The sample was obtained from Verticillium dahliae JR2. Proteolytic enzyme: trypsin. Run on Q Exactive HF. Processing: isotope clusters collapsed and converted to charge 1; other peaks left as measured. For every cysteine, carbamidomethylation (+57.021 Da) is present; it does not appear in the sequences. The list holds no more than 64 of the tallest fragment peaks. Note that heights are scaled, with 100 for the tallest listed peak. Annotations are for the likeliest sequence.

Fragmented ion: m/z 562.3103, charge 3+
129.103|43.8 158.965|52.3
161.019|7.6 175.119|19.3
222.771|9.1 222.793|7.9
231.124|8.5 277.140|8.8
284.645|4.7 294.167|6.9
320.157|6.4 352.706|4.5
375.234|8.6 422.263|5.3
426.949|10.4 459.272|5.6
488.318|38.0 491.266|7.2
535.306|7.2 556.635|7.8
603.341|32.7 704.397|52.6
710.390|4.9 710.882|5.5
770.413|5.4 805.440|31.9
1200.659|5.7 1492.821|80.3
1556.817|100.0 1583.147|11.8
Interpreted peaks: 175.12 [y1 +R] | 375.23 [y3 +SL] | 488.32 [y4 +L] | 603.34 [y5 +D] | 704.40 [y6 +T] | 352.71 [y6^2] | 805.44 [y7 +T] | 710.39 [y12^2] | 1556.82 [y13 +H] | 422.26 [b3 +KHR] | 491.27 [b8^2] | 1492.82 [y13-CH4SO] | 556.64 [p-NH3^3] | 294.17 [internal HR]
Likeliest peptide: KHRPTM(+15.99)LTTDLSLR - 98%
Mods: oxidation on M6
Molecular formula: C71H125N23O22S
Theoretical neutral mass: 1683.9090 Da
Mass error: +0.0 ppm
Matched intensity: 67%
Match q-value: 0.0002
From protein: Catalase-peroxidase (katG, A0A2J8CR15)
Position in protein: 383-396
Residues whose order the peaks leave open: P4-L7, S12-L13